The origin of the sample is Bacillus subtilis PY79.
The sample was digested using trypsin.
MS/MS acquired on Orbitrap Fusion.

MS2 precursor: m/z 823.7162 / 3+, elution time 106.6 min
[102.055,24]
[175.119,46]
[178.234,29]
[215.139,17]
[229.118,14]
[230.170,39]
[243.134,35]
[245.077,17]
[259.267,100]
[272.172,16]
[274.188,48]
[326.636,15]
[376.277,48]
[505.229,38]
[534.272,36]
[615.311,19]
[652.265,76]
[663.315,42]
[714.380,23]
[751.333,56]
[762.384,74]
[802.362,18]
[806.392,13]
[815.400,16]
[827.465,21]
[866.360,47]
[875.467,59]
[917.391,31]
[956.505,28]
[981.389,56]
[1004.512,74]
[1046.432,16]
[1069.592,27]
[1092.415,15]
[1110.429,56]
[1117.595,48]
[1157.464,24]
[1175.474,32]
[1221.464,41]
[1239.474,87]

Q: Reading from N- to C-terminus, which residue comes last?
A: It is arginine (R).

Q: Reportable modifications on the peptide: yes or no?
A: Yes, modified as follows: a TMT 6/10/11-plex tag on the N-terminus, carbamidomethylation on C1 and oxidation on M3.

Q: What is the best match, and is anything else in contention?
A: [TMT6plex]-C[Carbamidomethyl]DM[Oxidation]VDDEELLELVEMEVR
How sure: near certain

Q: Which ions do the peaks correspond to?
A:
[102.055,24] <Imm-E>
[175.119,46] <y1>
[178.234,29] <?>
[215.139,17] <internal-EL-CO>
[229.118,14] <internal-VE>
[230.170,39] <tag ion>
[243.134,35] <internal-EL>
[245.077,17] <internal-DE>
[259.267,100] <?>
[272.172,16] <?>
[274.188,48] <y2>
[326.636,15] <?>
[376.277,48] <?>
[505.229,38] <b2>
[534.272,36] <y4>
[615.311,19] <?>
[652.265,76] <b3>
[663.315,42] <y5>
[714.380,23] <?>
[751.333,56] <b4>
[762.384,74] <y6>
[802.362,18] <b5-CH4SO>
[806.392,13] <?>
[815.400,16] <?>
[827.465,21] <?>
[866.360,47] <b5>
[875.467,59] <y7>
[917.391,31] <b6-CH4SO>
[956.505,28] <?>
[981.389,56] <b6>
[1004.512,74] <y8>
[1046.432,16] <b7-CH4SO>
[1069.592,27] <?>
[1092.415,15] <b7-H2O>
[1110.429,56] <b7>
[1117.595,48] <y9>
[1157.464,24] <?>
[1175.474,32] <b8-CH4SO>
[1221.464,41] <b8-H2O>
[1239.474,87] <b8>

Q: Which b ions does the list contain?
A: b2, b3, b4, b5, b6, b7 and b8.

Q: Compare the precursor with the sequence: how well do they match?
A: Calc. m/z 823.7181, error -2.3 ppm.

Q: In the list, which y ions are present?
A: y1, y2, y4, y5, y6, y7, y8 and y9.